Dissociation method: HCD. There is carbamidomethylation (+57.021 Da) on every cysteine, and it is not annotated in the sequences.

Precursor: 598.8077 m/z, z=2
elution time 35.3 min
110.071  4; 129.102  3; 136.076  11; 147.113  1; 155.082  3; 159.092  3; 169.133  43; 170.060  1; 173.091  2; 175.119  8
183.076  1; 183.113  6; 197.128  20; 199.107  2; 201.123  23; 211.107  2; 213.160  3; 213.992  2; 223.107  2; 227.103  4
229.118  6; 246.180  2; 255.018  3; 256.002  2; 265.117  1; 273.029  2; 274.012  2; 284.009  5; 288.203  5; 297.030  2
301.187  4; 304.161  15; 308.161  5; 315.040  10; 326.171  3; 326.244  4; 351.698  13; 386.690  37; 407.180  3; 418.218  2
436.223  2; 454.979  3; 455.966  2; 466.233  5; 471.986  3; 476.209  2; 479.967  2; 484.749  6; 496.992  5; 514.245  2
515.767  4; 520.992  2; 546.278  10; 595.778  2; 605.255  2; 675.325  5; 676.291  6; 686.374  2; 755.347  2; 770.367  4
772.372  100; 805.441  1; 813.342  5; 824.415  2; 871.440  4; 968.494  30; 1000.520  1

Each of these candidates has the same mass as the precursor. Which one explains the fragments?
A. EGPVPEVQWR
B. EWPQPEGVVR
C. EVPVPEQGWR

C (EVPVPEQGWR). Counting the matched b and y ions gives 1 for A, 1 for B and 12 for C.

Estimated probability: 99%
Matched peaks: 159.092 (imm. W), 169.133 (int VP-CO), 175.119 (y1), 197.128 (int VP), 199.107 (int PE-CO), 201.123 (a2), 211.107 (b2-H2O), 227.103 (int PE), 229.118 (b2), 308.161 (b3-H2O), 326.171 (b3), 386.690 (y6++), 418.218 (y3), 436.223 (y7++), 484.749 (y8++), 546.278 (y4), 675.325 (y5), 755.347 (y6-NH3), 772.372 (y6), 871.440 (y7), 968.494 (y8)